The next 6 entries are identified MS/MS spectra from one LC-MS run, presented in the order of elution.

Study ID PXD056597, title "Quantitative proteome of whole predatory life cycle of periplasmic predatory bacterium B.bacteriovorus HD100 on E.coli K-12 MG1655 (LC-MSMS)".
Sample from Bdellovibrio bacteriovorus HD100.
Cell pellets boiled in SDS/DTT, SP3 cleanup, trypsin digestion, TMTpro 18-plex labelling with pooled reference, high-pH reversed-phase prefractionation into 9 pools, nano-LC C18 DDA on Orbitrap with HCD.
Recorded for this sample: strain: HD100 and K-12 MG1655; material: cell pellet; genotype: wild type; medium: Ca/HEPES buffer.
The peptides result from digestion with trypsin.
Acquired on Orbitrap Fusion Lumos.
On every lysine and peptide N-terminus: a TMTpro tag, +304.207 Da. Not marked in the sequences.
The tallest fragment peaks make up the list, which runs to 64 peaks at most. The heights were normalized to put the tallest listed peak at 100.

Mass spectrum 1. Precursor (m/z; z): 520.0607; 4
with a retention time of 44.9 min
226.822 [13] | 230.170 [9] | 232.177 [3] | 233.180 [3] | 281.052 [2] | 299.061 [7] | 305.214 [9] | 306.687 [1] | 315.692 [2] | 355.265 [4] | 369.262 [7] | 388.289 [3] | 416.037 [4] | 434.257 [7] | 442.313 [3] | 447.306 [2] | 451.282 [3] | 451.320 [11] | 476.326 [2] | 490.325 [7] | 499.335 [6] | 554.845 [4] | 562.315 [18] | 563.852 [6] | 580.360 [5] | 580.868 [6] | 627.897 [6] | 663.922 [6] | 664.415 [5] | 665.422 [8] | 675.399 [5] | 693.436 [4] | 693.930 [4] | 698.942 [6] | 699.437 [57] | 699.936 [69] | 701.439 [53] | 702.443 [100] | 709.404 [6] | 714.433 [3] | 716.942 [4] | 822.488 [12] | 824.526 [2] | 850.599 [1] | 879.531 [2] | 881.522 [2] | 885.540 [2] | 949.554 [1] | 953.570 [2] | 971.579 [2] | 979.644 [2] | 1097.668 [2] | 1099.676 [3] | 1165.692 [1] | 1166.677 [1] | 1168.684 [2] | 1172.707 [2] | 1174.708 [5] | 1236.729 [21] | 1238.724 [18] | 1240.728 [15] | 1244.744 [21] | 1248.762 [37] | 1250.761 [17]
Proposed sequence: EQINQYNKK, high
Assigned peaks:
| m/z | ion |
|---|---|
| 562.315 | b2 |
| 822.488 | y8^2+ |
| 451.320 | y1 |
| 305.214 | whole tag |
| 434.257 | b1 |
| 499.335 | y3^2+ |
| 580.868 | y4^2+ |
| 675.399 | b3 |
| 442.313 | y2^2+ |

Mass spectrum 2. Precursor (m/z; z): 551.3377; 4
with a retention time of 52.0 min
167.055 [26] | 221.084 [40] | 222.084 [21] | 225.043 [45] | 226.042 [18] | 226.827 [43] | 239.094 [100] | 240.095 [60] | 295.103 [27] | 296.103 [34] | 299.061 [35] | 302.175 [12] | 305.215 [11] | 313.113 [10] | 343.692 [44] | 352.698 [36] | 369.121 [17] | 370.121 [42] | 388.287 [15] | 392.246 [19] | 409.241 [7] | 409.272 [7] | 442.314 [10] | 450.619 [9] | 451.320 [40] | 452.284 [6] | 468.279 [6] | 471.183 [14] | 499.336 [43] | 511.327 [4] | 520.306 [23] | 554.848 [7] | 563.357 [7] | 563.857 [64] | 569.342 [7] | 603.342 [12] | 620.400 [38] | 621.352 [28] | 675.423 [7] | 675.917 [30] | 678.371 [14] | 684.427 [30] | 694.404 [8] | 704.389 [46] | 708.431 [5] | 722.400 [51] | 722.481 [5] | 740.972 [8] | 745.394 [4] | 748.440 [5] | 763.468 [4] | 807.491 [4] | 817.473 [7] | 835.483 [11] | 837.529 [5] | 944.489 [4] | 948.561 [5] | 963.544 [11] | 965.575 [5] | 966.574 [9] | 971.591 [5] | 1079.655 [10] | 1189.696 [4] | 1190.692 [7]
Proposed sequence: SQTTIQIENKK, very high
Assigned peaks:
| m/z | ion |
|---|---|
| 563.857 | y4^2+ |
| 722.400 | b4 |
| 704.389 | b4-18 |
| 499.336 | y3^2+ |
| 451.320 | y1 |
| 620.400 | y5^2+ |
| 675.917 | y6-17^2+ |
| 684.427 | y6^2+ |
| 621.352 | b3 |
| 520.306 | b2 |
| 392.246 | b1 |
| 603.342 | b3-18 |
| 305.215 | whole tag |
| 835.483 | b5 |
| 963.544 | b6 |
| 442.314 | y2^2+ |
| 740.972 | y7^2+ |
| 694.404 | a4 |
| 554.848 | y4-18^2+ |
| 817.473 | b5-18 |
| 675.423 | y6-18^2+ |
| 807.491 | a5 |

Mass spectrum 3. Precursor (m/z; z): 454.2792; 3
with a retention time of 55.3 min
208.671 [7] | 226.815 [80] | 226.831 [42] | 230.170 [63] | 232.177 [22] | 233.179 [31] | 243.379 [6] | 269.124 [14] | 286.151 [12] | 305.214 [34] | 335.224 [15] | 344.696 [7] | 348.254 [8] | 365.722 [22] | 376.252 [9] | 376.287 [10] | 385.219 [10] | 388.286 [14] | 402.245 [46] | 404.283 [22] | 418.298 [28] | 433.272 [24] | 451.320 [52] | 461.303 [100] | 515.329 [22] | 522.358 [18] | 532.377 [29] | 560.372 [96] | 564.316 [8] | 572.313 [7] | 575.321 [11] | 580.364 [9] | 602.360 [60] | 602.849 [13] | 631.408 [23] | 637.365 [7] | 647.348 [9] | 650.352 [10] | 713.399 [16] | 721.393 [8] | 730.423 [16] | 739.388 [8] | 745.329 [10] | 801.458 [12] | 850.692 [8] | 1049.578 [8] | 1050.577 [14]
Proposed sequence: VGVAQSIVQR, very high
Assigned peaks:
| m/z | ion |
|---|---|
| 461.303 | b2 |
| 560.372 | b3 |
| 602.360 | y5 |
| 402.245 | y3 |
| 305.214 | whole tag |
| 532.377 | a3 |
| 631.408 | b4 |
| 404.283 | b1 |
| 515.329 | y4 |
| 713.399 | y6-17 |
| 730.423 | y6 |
| 801.458 | y7 |
| 286.151 | y2-17 |
| 385.219 | y3-17 |
| 376.287 | a1 |

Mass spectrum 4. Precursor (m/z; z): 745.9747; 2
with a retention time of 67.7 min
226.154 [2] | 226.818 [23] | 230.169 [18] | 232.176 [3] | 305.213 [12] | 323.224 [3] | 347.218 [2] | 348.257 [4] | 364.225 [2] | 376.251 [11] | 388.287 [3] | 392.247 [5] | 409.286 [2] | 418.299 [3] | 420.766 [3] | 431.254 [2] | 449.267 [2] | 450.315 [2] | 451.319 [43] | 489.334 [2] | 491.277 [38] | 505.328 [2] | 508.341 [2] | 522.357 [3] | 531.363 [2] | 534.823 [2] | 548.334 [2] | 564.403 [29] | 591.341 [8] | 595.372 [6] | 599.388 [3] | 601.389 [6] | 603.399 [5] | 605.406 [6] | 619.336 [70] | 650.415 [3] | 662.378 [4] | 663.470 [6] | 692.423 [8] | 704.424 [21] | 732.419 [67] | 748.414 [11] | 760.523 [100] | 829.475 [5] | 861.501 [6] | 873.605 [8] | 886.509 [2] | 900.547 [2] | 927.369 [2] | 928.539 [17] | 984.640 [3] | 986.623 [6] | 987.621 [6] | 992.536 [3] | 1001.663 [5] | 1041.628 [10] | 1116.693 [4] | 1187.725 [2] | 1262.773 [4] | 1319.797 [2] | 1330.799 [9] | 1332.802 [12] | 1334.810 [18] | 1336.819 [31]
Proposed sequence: SLPPEVLK, high; else SLPEPVLK, very low
The peaks leave doubt about the order of one residue pair.
Assigned peaks, taking the likeliest candidate:
| m/z | ion |
|---|---|
| 451.319 | y1 |
| 564.403 | y2 |
| 305.213 | whole tag |
| 987.621 | y6 13C |
| 663.470 | y3 |
| 986.623 | y6 |
| 392.247 | b1 |
| 505.328 | b2 |
Further peaks fit a co-eluting peptide: IAGSDIM(+15.99)MSDAMPSGK [z=3] - b2 489.334, y2 508.341, y3 595.372, y4 692.423, b5 748.414, b6 861.501

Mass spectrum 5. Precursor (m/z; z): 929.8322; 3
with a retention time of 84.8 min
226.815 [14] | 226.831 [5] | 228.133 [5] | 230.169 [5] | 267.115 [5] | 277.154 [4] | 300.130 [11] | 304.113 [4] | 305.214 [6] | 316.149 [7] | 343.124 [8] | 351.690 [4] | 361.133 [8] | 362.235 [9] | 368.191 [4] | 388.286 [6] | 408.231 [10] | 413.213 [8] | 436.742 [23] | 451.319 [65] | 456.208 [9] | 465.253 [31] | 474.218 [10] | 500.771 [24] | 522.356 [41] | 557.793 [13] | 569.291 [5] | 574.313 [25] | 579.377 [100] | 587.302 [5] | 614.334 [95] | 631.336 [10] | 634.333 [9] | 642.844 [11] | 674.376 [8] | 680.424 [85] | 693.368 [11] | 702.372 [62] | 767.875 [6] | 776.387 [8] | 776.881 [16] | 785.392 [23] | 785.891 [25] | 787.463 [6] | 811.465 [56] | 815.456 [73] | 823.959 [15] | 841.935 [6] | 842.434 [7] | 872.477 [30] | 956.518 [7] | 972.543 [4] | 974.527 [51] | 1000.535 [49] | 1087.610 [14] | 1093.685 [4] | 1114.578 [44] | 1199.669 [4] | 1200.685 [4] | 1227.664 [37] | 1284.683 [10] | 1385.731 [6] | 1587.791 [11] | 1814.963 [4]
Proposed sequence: GPDGALGGANLGTSDLLYMTGAK, very high
Assigned peaks:
| m/z | ion |
|---|---|
| 579.377 | y3 |
| 680.424 | y4 |
| 815.456 | b6 |
| 451.319 | y1 |
| 702.372 | b5 |
| 811.465 | y5 |
| 974.527 | y6 |
| 1000.535 | b9 |
| 1114.578 | b10 |
| 522.356 | y2 |
| 1227.664 | b11 |
| 872.477 | b7 |
| 574.313 | b3 |
| 1087.610 | y7 |
| 1587.791 | b15 |
| 300.130 | internal GGAN |
| 693.368 | y10-17^2+ |
| 631.336 | b4 |
| 1284.683 | b12 |
| 362.235 | b1 |
| 361.133 | internal GTSD |
| 674.376 | a5 |
| 956.518 | y6-18 |
| 316.149 | internal SDL |
| 305.214 | whole tag |
| 787.463 | a6 |
| 1385.731 | b13 |
| 228.133 | internal NL |
| 972.543 | a9 |
| 1200.685 | y8 |
| 304.113 | internal TSD |
| 277.154 | internal LY |
| 1199.669 | a11 |

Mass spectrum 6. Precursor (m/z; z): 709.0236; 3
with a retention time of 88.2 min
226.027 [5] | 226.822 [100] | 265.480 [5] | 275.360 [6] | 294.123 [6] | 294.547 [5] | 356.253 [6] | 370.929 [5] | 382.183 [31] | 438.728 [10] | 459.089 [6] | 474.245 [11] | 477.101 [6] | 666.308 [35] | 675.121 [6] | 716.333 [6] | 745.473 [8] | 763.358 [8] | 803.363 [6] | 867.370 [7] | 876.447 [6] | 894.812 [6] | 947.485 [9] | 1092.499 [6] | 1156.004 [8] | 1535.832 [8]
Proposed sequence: DMDPLAVLVSSANAM(+15.99)DR, high
Assigned peaks:
| m/z | ion |
|---|---|
| 666.308 | b3 |
| 947.485 | b6 |
| 763.358 | b4 |
| 867.370 | y8 |
| 803.363 | y8-64 |
| 716.333 | y7-64 |
| 876.447 | b5 |